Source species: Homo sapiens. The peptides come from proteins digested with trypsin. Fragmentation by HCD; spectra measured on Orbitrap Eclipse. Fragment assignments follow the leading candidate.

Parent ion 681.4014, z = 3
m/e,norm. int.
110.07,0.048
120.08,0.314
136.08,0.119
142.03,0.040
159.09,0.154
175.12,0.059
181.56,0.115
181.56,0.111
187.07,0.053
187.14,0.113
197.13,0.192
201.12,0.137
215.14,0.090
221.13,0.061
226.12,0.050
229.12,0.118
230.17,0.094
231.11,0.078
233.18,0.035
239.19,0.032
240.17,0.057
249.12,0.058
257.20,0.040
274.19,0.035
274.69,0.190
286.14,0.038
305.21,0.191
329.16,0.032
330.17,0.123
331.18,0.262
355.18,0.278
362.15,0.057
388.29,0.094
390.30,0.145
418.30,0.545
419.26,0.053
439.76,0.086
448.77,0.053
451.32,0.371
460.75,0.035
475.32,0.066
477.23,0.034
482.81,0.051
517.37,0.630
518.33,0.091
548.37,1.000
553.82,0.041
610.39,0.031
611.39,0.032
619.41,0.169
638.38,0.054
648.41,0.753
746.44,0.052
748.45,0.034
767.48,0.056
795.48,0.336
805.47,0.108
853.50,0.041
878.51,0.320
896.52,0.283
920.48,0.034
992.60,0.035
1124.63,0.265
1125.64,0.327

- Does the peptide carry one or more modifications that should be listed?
  Yes, modified as follows: a TMTpro tag on the N-terminus and a TMTpro tag on K13.

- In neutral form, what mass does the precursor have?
  2041.182 Da, where the mass equals 3 times (m/z − 1.00728).

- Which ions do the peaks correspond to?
  imm F	120.08
internal GE	187.07
internal TI-CO	187.14
internal TI-H2O	197.13
internal ID-CO	201.12
internal TI	215.14
internal FT-CO	221.13
internal ID	229.12
internal FT-H2O	231.11
internal FT	249.12
y2++	274.69
internal DIG	286.14
intact tag	305.21
internal TID	330.17
a1	390.30
b1	418.30
y1	451.32
internal FTID	477.23
b2	517.37
y2	548.37
y3	619.41
b3	648.41
y4	748.45
a4	767.48
b4	795.48
y5	805.47
b5-H2O	878.51
b5	896.52
b7	1124.63
b7 iso1	1125.64

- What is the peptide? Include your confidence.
  [+304.2071]-IVMFTIDIGEAPK[+304.2071]
Confidence in the match: high, 99%
Alternatives: none close

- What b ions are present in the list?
  b1, b2, b3, b4, b5 and b7.

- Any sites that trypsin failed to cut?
  None were missed.

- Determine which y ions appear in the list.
  y1, y2, y3, y4 and y5.

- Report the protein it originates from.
  Transmembrane emp24 domain-containing protein 2 (TMED2, Q15363), residues 105 to 117.